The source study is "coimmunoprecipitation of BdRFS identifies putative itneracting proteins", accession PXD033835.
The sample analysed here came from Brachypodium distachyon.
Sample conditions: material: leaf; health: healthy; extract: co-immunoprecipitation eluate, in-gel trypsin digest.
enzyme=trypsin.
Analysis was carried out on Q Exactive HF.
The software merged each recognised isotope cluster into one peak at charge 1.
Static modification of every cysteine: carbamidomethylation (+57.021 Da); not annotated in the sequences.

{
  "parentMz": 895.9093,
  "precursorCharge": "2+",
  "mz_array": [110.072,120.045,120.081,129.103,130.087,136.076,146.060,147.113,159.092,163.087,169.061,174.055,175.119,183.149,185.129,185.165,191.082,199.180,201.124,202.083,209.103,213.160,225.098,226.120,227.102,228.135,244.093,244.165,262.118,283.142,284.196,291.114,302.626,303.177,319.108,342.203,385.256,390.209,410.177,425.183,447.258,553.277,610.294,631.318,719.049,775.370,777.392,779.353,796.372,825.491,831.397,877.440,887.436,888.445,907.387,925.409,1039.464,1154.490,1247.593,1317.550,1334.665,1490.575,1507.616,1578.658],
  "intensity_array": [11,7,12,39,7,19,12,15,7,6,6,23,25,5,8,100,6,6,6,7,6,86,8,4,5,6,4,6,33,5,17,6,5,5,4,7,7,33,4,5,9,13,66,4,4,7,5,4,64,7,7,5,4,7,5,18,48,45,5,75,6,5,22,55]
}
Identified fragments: Y immonium = 136.076, W immonium = 159.092, y1+ = 175.119, internal IA = 185.129, a2+ = 185.165, b2+ = 213.160, internal NE = 244.093, internal AW[Trp->Kynurenin] = 262.118, b3+ = 284.196, y2+ = 303.177, y3+ = 390.209, internal AW[Trp->Kynurenin]Y = 425.183, y4+ = 553.277, y5+ = 610.294, y6-NH3+ = 779.353, y6+ = 796.372, y7+ = 925.409, y8+ = 1039.464, y9+ = 1154.490, y10+ = 1317.550, y11+ = 1507.616, y12+ = 1578.658
Top hit: VIAW[Trp->Kynurenin]YDNEWGYSQR
Assignment confidence: highly likely
PTMs: oxidation to kynurenine on W4 | Chemical formula: C82H111N21O25 | Theoretical neutral mass: 1789.8060 Da | Matched intensity: 70% | Backbone bonds with an ion: 12 of 13 | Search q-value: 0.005 | Taxon: Brachypodium distachyon | Measured neutral mass: 1789.804 Da | Order not fixed by the main ion series: V1-I2